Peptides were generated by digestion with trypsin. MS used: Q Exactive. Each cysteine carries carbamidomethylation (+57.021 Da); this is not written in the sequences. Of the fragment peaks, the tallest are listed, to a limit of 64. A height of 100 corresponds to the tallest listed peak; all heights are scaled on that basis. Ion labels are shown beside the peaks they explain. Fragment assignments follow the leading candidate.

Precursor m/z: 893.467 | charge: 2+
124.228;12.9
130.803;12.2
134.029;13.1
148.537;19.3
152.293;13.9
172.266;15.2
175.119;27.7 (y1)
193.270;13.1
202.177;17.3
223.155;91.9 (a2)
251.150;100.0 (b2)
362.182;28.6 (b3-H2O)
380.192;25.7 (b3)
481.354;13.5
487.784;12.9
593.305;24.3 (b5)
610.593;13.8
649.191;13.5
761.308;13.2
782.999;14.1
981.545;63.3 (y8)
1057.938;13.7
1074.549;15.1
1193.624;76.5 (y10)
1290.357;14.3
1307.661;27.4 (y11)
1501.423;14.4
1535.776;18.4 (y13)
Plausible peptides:
1) HLEVNPDHNIVETLR - 90%
Elemental formula: C77H124N24O25
Matched intensity: 65%
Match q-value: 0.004
Precursor neutral mass: 1784.919 Da
Residues the ladder does not order: H1-L2, P6-D7, H8-L14